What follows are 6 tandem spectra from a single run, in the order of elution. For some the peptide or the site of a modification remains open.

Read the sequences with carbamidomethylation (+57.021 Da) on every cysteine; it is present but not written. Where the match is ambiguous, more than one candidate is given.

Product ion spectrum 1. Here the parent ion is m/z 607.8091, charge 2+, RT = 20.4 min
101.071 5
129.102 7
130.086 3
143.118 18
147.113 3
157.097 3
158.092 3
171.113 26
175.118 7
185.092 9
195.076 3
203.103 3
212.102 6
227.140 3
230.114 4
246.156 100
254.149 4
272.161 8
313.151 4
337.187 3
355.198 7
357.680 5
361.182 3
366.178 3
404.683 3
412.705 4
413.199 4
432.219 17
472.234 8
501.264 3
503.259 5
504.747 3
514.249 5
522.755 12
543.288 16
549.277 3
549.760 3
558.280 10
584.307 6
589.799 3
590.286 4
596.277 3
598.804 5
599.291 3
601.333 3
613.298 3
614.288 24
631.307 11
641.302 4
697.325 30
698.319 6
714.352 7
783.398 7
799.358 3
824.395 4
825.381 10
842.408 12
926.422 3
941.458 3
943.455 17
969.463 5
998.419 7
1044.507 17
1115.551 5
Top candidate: unidentified
Neutral mass: 1213.604 Da

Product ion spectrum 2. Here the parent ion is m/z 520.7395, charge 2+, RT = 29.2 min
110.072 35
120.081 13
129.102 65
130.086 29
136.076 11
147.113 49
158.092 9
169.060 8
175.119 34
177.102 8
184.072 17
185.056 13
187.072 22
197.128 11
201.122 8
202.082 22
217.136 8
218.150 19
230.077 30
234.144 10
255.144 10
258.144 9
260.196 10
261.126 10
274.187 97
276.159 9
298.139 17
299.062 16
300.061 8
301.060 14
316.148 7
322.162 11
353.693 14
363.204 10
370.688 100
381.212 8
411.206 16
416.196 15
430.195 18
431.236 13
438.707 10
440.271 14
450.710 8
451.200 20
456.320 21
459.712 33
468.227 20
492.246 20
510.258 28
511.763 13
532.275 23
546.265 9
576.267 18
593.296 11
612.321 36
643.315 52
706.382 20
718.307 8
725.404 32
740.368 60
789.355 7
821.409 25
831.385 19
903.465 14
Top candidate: unassigned
Neutral mass: 1039.464 Da

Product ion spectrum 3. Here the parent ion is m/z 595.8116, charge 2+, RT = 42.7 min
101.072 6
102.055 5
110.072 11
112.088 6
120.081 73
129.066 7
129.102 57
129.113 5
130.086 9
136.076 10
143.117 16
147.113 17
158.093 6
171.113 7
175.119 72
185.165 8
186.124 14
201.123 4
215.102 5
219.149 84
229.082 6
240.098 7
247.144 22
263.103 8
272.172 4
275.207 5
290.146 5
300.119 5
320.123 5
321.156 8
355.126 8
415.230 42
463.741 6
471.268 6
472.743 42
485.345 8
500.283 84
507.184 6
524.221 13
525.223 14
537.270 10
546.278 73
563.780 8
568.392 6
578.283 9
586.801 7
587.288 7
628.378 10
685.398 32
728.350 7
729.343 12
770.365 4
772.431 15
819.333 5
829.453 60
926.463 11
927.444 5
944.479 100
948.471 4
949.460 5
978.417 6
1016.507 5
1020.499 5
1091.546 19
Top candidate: no confident match
Neutral mass: 1189.609 Da

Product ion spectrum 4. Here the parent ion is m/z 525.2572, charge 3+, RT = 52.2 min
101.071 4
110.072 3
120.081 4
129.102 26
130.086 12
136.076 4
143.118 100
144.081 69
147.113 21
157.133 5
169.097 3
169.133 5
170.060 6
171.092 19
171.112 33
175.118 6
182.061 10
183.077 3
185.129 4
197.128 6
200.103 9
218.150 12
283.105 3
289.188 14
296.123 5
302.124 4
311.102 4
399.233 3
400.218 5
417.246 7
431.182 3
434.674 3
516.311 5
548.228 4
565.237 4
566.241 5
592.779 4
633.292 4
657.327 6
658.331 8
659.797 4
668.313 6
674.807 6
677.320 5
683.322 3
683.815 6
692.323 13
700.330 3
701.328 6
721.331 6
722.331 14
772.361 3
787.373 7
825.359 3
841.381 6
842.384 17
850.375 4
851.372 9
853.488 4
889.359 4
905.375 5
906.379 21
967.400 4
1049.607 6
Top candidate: unidentified
Neutral mass: 1572.750 Da

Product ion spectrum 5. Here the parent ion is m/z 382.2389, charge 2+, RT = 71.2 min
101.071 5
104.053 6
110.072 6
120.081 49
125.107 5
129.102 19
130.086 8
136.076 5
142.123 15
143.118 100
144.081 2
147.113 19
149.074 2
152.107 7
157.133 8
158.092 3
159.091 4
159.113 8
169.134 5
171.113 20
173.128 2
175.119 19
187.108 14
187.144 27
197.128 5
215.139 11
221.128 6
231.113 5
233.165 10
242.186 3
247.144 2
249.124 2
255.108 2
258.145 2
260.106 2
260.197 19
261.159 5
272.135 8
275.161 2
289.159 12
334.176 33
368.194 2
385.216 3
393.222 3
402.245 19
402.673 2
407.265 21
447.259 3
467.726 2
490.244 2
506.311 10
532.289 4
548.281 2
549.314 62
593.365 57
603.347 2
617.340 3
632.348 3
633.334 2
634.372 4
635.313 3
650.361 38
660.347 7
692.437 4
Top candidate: AVSVFLK, strong, 90%
PTMs: none | Chemical formula: C37H62N8O9 | Mass error: -1.0 ppm | Backbone bonds with an ion: 6 of 6 | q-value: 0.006 | Protein: Proton-coupled zinc antiporter SLC30A9, mitochondrial (Slc30a9, Q5IRJ6) | Neutral mass: 762.463 Da
Fragment annotation: 147.11 = y1+; 260.20 = y2+; 407.27 = y3+; 593.37 = y5+; 692.44 = y6+; 171.11 = b2+; 258.15 = b3+; 129.10 = y1-H2O+; 130.09 = y1-NH3+; 242.19 = y2-H2O+; 143.12 = a2+; 159.11 = internal VS-CO; 187.11 = internal VS; 233.17 = internal FL-CO; 247.14 = internal VF; 261.16 = internal FL; 334.18 = internal SVF; 447.26 = internal SVFL; 120.08 = immonium F

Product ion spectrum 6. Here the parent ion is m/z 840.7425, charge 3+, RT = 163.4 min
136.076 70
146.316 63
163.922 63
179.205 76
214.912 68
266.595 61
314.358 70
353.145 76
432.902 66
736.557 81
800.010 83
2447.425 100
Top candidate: no peptide assigned
Neutral mass: 2519.206 Da

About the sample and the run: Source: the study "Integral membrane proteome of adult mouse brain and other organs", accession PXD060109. In terms of species, the sample is from Mus musculus. Label-free quantitative proteomics of integral membrane fractions from brain and other organs of adult wild-type mice, used to compare the abundance of calcium transport systems (PMCA, NCX, SERCA) across tissues. There is one run per tissue. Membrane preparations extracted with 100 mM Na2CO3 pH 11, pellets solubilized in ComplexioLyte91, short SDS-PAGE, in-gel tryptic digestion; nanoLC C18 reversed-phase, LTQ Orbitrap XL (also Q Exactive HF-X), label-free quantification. Sample conditions: genotype: wild type; material: kidney; extract: integral membrane fraction (carbonate-extracted); time: adult. enzyme=trypsin.